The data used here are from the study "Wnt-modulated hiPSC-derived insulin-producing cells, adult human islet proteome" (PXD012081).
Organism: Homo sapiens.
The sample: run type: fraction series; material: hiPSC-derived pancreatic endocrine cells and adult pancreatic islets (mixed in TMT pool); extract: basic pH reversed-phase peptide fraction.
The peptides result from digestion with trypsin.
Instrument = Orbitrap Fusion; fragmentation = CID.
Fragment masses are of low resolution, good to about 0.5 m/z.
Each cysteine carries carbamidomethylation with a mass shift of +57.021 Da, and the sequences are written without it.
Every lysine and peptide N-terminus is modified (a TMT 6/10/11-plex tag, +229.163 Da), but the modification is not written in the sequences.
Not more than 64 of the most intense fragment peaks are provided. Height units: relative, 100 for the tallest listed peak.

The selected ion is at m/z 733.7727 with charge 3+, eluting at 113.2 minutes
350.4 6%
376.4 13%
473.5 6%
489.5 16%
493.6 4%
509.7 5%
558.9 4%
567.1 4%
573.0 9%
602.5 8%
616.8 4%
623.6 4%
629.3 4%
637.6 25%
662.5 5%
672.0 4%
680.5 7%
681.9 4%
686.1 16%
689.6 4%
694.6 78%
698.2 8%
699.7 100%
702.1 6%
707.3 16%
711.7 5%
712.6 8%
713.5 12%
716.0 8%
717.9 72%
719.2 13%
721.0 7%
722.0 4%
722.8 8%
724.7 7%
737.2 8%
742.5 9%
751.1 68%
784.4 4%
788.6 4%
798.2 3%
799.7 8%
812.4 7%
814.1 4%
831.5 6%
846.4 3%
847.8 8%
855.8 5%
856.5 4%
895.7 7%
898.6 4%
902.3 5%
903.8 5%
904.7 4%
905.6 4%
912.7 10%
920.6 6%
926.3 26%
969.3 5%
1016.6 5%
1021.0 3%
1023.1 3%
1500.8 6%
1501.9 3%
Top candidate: RAVFQANQENLPILK
Estimated confidence: 0.99
Other possibilities: none
Mods: only the fixed ones; Elemental formula: C94[13C]8H169N25[15N]2O26; Share of listed intensity explained: 49%; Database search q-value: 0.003; Source protein: Sodium/potassium-transporting ATPase subunit alpha-1 (ATP1A1, P05023); Residues: 430-444; Protein's organism: Homo sapiens; Neutral mass: 2198.296 Da; Residues whose order the peaks leave open: R1-Q5, A6-N7
Explained peaks: y1 at 376.4, y2 at 489.5, y3 at 602.5, y4 at 699.7, y4++ at 350.4, b5 at 831.5, b7 at 1016.6, b8++ at 573.0, b9++ at 637.6, b10++ at 694.6, b11 at 1500.8, b11++ at 751.1, b12++ at 799.7, b14++ at 912.7, b11 isotope at 1501.9